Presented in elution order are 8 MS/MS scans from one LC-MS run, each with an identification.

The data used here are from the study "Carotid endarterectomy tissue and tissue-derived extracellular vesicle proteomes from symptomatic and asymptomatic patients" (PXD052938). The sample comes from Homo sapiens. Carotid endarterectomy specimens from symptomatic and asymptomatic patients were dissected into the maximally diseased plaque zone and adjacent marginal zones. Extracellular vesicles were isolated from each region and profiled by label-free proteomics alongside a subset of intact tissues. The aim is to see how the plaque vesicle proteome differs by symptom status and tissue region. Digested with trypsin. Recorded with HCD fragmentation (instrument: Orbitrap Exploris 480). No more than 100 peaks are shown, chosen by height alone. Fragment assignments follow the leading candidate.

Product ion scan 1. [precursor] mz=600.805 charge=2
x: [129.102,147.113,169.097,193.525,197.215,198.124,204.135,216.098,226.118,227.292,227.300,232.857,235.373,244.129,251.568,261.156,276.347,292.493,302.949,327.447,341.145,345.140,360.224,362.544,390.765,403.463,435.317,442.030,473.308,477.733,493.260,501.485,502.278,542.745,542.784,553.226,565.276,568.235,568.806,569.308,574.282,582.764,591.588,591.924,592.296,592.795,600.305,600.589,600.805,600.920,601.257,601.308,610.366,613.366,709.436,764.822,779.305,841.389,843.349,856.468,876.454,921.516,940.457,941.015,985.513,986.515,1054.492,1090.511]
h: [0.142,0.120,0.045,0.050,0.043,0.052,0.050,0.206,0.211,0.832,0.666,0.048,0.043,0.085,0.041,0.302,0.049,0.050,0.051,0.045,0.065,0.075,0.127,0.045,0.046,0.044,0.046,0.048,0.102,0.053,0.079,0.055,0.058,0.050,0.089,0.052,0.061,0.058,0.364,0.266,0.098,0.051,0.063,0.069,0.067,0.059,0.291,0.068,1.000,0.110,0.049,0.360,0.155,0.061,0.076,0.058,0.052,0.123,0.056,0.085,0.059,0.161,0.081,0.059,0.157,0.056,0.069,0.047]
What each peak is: y1 +K (147.113); y2 +N (261.156); y3 +V (360.224); y4 +L (473.308); y5 +H (610.366); y6 +V (709.436); y7 +M(ox) (856.468); y8 +E (985.513); y8++ (493.260); b2 +SQ (216.098); b3 +E (345.140); b7 (841.389); b8 +V (940.457); b9 +N (1054.492); y1-H2O (129.102); y2-NH3 (244.129); y8-CH4SO (921.516); b8-CH4SO (876.454); precursor-CH4SO++ (568.806); precursor-NH3++ (592.296); precursor++ (600.805); precursor-CH4SO++ isotope (569.308); precursor-NH3++ isotope (592.795); precursor++ isotope (601.308); y8 isotope (986.515)
Top candidate: SQEM(ox)VHLVNK (99%)
Modified residues: oxidation on M4
Intensity explained: 51%
Backbone bonds with an ion: 8 of 9

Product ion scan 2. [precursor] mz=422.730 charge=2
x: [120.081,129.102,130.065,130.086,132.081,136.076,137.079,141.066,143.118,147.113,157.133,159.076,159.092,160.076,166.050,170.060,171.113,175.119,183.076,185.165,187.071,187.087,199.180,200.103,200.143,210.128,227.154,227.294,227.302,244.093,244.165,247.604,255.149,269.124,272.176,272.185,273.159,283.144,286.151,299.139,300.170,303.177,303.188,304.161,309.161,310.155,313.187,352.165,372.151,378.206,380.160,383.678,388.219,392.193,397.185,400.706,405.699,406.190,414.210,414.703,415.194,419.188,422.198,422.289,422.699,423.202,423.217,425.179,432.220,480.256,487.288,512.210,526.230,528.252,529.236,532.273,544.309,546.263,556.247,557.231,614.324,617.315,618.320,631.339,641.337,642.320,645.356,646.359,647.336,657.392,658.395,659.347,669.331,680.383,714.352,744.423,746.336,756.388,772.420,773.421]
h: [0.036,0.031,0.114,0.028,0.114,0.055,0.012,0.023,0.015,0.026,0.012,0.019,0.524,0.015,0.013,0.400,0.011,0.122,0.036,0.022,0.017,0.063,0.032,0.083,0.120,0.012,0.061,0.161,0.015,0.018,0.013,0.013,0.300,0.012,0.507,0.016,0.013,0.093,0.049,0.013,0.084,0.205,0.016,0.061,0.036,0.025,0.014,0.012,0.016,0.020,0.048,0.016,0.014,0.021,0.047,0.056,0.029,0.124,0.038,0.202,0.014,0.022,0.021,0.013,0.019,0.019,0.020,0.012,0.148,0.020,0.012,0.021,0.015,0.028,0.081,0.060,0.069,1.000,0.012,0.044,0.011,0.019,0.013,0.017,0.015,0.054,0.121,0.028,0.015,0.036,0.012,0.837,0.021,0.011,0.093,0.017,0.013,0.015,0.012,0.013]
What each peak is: y1 +R (175.119); y2 +E (304.161); y3 +D (419.188); y4 +I (532.273); y5 +L (645.356); y6 +Q (773.421); b2 +AQ (200.103); b3 +L (313.187); y2-H2O (286.151); y6-NH3 (756.388); y6-H2O++ (378.206); b2-NH3 (183.076); y5 isotope (646.359)
Top candidate: AQLIDER (90%)
Modified residues: none
Intensity explained: 9%
Backbone bonds with an ion: 6 of 6

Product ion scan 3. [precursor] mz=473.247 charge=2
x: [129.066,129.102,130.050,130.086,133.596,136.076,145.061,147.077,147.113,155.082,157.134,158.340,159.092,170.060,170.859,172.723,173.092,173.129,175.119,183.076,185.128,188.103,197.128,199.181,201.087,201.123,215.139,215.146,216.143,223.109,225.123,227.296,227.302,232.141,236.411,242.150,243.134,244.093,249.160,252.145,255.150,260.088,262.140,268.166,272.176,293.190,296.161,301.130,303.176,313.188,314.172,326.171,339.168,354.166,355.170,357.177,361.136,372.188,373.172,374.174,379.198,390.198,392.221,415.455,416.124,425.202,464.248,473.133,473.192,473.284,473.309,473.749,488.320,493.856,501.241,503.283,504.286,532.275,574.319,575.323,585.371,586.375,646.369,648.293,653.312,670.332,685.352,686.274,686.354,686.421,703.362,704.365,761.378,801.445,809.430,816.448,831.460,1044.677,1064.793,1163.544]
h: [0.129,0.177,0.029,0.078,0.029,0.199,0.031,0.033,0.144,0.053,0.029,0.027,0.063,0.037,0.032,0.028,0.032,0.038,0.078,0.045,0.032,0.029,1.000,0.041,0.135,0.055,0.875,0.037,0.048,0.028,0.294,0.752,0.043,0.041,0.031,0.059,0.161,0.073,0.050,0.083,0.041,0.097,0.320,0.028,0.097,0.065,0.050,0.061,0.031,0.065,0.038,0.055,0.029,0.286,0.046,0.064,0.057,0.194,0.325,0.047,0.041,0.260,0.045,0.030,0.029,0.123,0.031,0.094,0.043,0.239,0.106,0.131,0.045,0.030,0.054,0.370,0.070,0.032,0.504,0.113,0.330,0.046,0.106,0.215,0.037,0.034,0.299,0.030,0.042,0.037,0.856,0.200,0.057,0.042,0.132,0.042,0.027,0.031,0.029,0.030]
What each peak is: y1 +K (147.113); y2 +D (262.140); y3 +Q (390.198); y4 +L (503.283); y4++ (252.145); y5 +A (574.319); y6 +E (703.362); y7 +I (816.448); b2 +EI (243.134); y1-H2O (129.102); y1-NH3 (130.086); y3-H2O (372.188); y3-NH3 (373.172); y6-H2O (685.352); b2-H2O (225.123); b3-H2O (354.166); b4-H2O (425.202); a2 (215.139); precursor-H2O++ (464.248); AL-CO internal (157.134); EA-CO internal (173.092); EA-H2O internal (183.076); AL internal (185.128); EA internal (201.087); LQ internal (242.150); QD internal (244.093); IEA-H2O internal (296.161); ALQ internal (313.188); IEA internal (314.172); LQD internal (357.177); a2 isotope (216.143); b3-H2O isotope (355.170); y3-NH3 isotope (374.174); y4 isotope (504.286); y5 isotope (575.323); y6-H2O isotope (686.354); y6 isotope (704.365)
Top candidate: EIEALQDK (99%)
Modified residues: none
Intensity explained: 54%
Backbone bonds with an ion: 7 of 7
Likely also present: SGDTPITVR [z=2] - b2 (145.061); y1 (175.119); b3 (260.088); b4 (361.136); y4 (488.320); y5 (585.371); y6 (686.421); y7 (801.445)

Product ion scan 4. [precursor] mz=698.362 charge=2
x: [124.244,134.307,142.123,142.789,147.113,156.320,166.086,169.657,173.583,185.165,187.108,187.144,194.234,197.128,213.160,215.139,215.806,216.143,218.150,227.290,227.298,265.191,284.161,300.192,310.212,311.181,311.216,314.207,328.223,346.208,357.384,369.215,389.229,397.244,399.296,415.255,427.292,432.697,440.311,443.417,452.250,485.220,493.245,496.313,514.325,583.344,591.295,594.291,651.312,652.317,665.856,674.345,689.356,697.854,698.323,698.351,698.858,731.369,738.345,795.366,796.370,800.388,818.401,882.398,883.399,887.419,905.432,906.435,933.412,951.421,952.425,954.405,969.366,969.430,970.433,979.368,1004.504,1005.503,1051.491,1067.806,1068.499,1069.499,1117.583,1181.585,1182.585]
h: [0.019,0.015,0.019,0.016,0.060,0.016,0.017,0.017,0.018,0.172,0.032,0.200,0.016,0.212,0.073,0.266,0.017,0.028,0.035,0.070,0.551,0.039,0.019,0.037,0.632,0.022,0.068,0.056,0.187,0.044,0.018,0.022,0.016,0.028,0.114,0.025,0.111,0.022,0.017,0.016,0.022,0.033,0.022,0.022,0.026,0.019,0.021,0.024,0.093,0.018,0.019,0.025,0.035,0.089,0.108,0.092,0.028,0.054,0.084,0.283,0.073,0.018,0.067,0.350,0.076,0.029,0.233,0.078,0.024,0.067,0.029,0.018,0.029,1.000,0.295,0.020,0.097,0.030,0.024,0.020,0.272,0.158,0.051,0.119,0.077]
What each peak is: y1 +K (147.113); y2 +A (218.150); y4 +GA (346.208); y5 +M(ox) (493.245); y6 +T (594.291); y7 +G (651.312); y8 +S (738.345); y9 +G (795.366); y10 +S (882.398); y11 +S (969.430); y11++ (485.220); y12 +V (1068.499); y13 +L (1181.585); y13++ (591.295); b2 +IT (215.139); b3 +L (328.223); b4 +V (427.292); b5 +S (514.325); y8-CH4SO (674.345); y9-CH4SO (731.369); y10-CH4SO (818.401); y10-H2O++ (432.697); y11-CH4SO (905.432); y11-H2O (951.421); y12-CH4SO (1004.504); y13-CH4SO (1117.583); b2-H2O (197.128); b3-H2O (310.212); b5-H2O (496.313); b6-H2O (583.344); a2 (187.144); a4 (399.296); precursor-H2O++ (689.356); LV-CO internal (185.165); VS internal (187.108); LV internal (213.160); LVS internal (300.192); TLV internal (314.207); b2 isotope (216.143); b3-H2O isotope (311.216); y7 isotope (652.317); y9 isotope (796.370); y10 isotope (883.399); y11-CH4SO isotope (906.435); y11-H2O isotope (952.425); y11 isotope (970.433); y12-CH4SO isotope (1005.503); y12 isotope (1069.499); y13 isotope (1182.585)
Top candidate: ITLVSSGSGTM(ox)GAAK (99%)
Modified residues: oxidation on M11
Intensity explained: 80%
Backbone bonds with an ion: 12 of 14

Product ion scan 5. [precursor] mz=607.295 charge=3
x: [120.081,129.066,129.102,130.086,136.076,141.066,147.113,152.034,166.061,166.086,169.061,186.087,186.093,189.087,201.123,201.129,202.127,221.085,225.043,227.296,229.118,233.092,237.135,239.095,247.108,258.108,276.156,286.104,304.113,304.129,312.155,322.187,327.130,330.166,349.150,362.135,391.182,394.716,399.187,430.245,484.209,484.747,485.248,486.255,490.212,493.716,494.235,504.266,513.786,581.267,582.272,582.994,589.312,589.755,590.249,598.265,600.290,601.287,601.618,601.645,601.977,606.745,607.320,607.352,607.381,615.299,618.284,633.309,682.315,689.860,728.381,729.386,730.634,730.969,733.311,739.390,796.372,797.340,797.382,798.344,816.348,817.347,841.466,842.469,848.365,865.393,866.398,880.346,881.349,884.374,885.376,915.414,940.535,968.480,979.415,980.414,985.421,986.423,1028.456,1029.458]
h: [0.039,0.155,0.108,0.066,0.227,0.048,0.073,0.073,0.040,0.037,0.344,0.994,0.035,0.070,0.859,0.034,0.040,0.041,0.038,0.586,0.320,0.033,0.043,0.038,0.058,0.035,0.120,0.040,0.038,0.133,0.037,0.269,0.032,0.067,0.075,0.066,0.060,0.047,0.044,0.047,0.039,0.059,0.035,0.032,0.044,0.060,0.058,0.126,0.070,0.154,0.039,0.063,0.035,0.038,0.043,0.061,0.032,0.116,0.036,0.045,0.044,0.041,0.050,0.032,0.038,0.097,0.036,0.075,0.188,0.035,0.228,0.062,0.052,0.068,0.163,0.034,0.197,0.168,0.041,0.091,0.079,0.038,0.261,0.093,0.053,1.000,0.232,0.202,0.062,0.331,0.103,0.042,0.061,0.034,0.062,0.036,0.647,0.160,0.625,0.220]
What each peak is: y1 +K (147.113); y5 (618.284); y6 +D (733.311); y7 +M(ox) (880.346); y8 +V (979.415); y8++ (490.212); b5 (615.299); b6 +I (728.381); b7 +L (841.466); b8 +V (940.535); y1-H2O (129.102); y1-NH3 (130.086); y4-H2O (485.248); y7-CH4SO (816.348); y8-CH4SO (915.414); precursor-H2O+++ (601.287); precursor-H2O+++ isotope (601.618); b6 isotope (729.386); y7-CH4SO isotope (817.347); b7 isotope (842.469); y7 isotope (881.349); y8 isotope (980.414)
Top candidate: KLEDEILVM(ox)DDQNNK (90%)
Modified residues: oxidation on M9
Intensity explained: 16%
Backbone bonds with an ion: 7 of 14
Likely also present: DITSDTSGDFR [z=2] - b2 (229.118); y2 (322.187); b3 (330.166); y4 (494.235); y5 (581.267); y6 (682.315); y7 (797.340); y8 (884.374); y9 (985.421)

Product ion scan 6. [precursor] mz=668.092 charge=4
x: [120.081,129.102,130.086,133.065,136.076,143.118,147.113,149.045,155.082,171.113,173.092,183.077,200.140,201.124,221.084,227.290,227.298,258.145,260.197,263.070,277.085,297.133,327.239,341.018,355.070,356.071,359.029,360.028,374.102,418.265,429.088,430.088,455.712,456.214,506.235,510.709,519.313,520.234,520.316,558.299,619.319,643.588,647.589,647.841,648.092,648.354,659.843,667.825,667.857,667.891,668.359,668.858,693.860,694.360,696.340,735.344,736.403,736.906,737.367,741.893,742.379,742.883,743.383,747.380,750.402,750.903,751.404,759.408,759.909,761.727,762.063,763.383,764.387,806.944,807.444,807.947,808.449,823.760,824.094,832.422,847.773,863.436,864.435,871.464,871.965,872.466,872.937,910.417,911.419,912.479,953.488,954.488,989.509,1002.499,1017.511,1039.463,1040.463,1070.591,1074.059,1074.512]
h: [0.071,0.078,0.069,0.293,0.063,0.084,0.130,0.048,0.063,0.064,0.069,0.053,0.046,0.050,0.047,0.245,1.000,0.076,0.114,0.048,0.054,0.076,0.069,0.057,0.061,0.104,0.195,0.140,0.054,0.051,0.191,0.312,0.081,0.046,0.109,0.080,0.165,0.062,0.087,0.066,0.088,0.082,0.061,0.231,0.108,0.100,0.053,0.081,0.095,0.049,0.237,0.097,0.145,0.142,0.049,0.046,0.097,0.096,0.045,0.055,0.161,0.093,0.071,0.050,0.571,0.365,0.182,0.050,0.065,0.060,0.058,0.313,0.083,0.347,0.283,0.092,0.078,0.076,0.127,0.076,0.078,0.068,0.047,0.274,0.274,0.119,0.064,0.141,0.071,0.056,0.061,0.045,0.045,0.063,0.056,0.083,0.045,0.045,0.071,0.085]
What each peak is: y1 +K (147.113); y2 +L (260.197); y4 +SA (418.265); y5 +T (519.313); y6 +E (648.354); y7 +D (763.383); y8 +M(ox) (910.417); y8++ (455.712); y9 +E (1039.463); y9++ (520.234); y20+++ (761.727); y22+++ +SV (823.760); b14++ (759.408); y1-H2O (129.102); y1-NH3 (130.086); y4-NH3++ (201.124); b2-H2O (183.077); b5-H2O (506.235); b6-H2O (619.319); b7-H2O (747.380); b9-H2O (989.509); b13-H2O++ (693.860); b14-H2O++ (750.402); b15-H2O++ (806.944); b16-H2O++ (871.464); b18-H2O++ (1002.499); a2 (173.092); ASV internal (258.145); y8++ isotope (456.214); y5 isotope (520.316); b13-H2O++ isotope (694.360); b14-H2O++ isotope (750.903); b14-H2O++ 2nd isotope (751.404); b14++ isotope (759.909); y20+++ isotope (762.063); y7 isotope (764.387); b15-H2O++ isotope (807.444); b15-H2O++ 2nd isotope (807.947); b15-H2O++ 3rd isotope (808.449); y22+++ isotope (824.094); b16-H2O++ isotope (871.965); b16-H2O++ 2nd isotope (872.466); y8 isotope (911.419); y9 isotope (1040.463)
Top candidate: EASVHIQLEGRPSILEM(ox)DETSALK (99%)
Modified residues: oxidation on M17
Intensity explained: 48%
Backbone bonds with an ion: 11 of 23

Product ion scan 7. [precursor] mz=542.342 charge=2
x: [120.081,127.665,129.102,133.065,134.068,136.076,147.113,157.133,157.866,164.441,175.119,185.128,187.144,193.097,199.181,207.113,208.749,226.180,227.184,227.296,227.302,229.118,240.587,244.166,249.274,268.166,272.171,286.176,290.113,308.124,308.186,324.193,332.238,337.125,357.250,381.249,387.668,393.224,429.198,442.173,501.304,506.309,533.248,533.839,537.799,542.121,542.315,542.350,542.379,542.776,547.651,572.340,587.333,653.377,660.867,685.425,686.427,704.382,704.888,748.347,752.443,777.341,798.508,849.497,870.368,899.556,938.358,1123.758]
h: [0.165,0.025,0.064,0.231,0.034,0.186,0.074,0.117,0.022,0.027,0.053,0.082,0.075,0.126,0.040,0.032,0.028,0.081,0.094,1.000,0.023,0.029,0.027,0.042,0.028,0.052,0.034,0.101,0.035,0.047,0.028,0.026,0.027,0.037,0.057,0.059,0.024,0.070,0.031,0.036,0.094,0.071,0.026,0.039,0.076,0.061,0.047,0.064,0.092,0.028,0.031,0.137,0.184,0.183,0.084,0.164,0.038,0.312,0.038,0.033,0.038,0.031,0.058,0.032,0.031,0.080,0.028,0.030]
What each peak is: y1 +K (147.113); y3 +PL (357.250); y5 +GS (501.304); y6 +A (572.340); y7 +I (685.425); y8 +L (798.508); y9 +T (899.556); b2 +AL (185.128); b3 +T (286.176); y1-H2O (129.102); b3-H2O (268.166); b4-H2O (381.249); a2 (157.133); y7 isotope (686.427)
Top candidate: ALTLIAGSPLK (99%)
Modified residues: none
Intensity explained: 21%
Backbone bonds with an ion: 7 of 10

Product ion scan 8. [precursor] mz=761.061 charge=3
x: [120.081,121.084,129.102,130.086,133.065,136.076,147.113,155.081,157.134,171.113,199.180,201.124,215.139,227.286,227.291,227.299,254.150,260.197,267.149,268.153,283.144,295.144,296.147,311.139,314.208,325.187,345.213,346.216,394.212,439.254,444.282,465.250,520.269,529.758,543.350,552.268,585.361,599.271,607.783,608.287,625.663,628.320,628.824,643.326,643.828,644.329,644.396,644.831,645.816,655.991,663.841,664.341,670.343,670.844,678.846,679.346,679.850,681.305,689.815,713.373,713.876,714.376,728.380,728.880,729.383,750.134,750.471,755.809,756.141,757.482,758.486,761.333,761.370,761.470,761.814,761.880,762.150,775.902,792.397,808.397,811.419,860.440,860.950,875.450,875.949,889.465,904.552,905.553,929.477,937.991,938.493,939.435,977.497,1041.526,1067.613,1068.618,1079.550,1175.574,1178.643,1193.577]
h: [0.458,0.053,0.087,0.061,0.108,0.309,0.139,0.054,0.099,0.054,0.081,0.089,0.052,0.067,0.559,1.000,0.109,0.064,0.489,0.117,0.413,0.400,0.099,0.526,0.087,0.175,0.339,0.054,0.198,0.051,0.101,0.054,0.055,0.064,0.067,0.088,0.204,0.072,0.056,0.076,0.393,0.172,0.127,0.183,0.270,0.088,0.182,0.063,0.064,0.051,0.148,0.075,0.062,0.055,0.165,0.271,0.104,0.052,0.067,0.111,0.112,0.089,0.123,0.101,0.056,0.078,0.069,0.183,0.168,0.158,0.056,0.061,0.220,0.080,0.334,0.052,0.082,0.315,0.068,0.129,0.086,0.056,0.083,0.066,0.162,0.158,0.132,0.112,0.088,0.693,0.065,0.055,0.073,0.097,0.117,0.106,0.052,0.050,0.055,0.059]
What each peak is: y1 +K (147.113); y3 +PT (345.213); y4 +V (444.282); y5 +V (543.350); y6 +T (644.396); y7 +I (757.482); y8 +F (904.552); y9 +Y (1067.613); b7 (792.397); b8 +M(ox) (939.435); b10++ +FQ (607.783); y1-H2O (129.102); y1-NH3 (130.086); y10-NH3 (1178.643); b10-NH3++ (599.271); a2 (157.134); immonium F (120.081); immonium Y (136.076); immonium F isotope (121.084); y3 isotope (346.216); b10++ isotope (608.287); y7 isotope (758.486); y8 isotope (905.553); y9 isotope (1068.618)
Top candidate: IAIDHNQM(ox)FQYFITVVPTK (99%)
Modified residues: oxidation on M8
Intensity explained: 20%
Backbone bonds with an ion: 10 of 18